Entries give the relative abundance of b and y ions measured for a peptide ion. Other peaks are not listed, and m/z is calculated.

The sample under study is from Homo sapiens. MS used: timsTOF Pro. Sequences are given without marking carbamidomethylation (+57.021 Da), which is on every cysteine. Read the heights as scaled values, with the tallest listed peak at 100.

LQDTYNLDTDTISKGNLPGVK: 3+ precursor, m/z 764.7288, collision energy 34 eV
mz[357.177] = 100.0 = b3
mz[400.255] = 45.5 = y4
mz[458.225] = 42.3 = b4
mz[627.382] = 53.9 = y6
mz[684.404] = 36.5 = y7
mz[779.428] = 59.0 = y15++
mz[836.449] = 83.3 = y16++
mz[899.531] = 41.7 = y9
mz[917.981] = 33.3 = y17++
mz[968.505] = 17.3 = y18++
mz[1012.615] = 17.9 = y10
mz[1026.018] = 46.8 = y19++
mz[1228.690] = 5.8 = y12

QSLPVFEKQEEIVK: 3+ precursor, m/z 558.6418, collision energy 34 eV
mz[246.181] = 100.0 = y2
mz[359.265] = 40.3 = y3
mz[488.308] = 46.8 = y4
mz[501.777] = 72.6 = y8++
mz[525.303] = 72.6 = b5
mz[575.311] = 83.9 = y9++
mz[624.845] = 95.2 = y10++
mz[673.372] = 97.6 = y11++
mz[729.914] = 75.0 = y12++
mz[745.409] = 83.1 = y6
mz[773.430] = 33.9 = y13++
mz[873.504] = 52.4 = y7
mz[1002.547] = 40.3 = y8
mz[1149.615] = 47.6 = y9
mz[1248.683] = 42.7 = y10

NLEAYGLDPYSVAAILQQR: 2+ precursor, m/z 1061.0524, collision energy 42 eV
mz[357.177] = 71.1 = b3
mz[428.214] = 100.0 = b4
mz[544.320] = 36.7 = y4
mz[591.277] = 82.0 = b5
mz[648.299] = 7.0 = b6
mz[657.404] = 27.3 = y5
mz[728.441] = 35.2 = y6
mz[761.383] = 50.0 = b7
mz[799.478] = 54.7 = y7
mz[876.410] = 60.2 = b8
mz[898.547] = 31.2 = y8
mz[985.579] = 29.7 = y9
mz[1136.526] = 29.7 = b10
mz[1148.642] = 16.4 = y10
mz[1245.695] = 30.5 = y11
mz[1393.663] = 45.3 = b13